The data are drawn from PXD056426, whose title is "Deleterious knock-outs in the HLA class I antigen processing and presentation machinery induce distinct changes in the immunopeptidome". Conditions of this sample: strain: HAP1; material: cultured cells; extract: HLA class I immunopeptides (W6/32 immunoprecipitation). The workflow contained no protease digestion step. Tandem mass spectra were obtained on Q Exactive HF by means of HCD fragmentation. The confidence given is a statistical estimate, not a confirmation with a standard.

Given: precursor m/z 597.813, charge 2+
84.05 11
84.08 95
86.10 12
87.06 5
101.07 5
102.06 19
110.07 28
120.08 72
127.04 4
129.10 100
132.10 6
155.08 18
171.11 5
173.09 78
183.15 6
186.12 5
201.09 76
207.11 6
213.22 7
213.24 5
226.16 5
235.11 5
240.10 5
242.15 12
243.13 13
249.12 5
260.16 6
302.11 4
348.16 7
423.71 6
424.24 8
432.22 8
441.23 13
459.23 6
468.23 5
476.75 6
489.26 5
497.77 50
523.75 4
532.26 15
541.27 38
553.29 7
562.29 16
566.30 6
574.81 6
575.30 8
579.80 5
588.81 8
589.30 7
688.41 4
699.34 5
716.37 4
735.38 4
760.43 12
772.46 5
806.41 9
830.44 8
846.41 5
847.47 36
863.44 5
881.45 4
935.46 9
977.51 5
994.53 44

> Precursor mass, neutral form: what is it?
1193.611 Da, where the mass equals 2 times (m/z − 1.00728).

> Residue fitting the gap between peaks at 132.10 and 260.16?
Measured gap 128.06 versus residue mass 128.06: a match to glutamine (Q).

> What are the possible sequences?
AEFSSRKEQL (almost certain)

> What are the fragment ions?
84.05 is immonium E-H2O, 84.08 is immonium K-NH3, 86.10 is immonium L/I, 101.07 is immonium Q, 102.06 is immonium E, 120.08 is immonium F, 132.10 is y1, 173.09 is a2, 201.09 is b2, 207.11 is FS-CO internal, 235.11 is FS internal, 242.15 is y2-H2O, 243.13 is y2-NH3, 260.16 is y2, 348.16 is b3, 424.24 is y7++, 459.23 is b8-H2O++, 468.23 is b8++, 489.26 is y8-NH3++, 497.77 is y8++, 523.75 is b9-NH3++, 532.26 is b9++, 553.29 is y9-H2O++, 562.29 is y9++, 588.81 is parent-H2O++, 589.30 is parent-NH3++, 760.43 is y6, 806.41 is b7, 830.44 is y7-NH3, 847.47 is y7, 935.46 is b8, 977.51 is y8-NH3, 994.53 is y8

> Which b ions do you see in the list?
b2, b3, b7, b8 and b9.

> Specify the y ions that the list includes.
y1, y2, y6, y7, y8 and y9.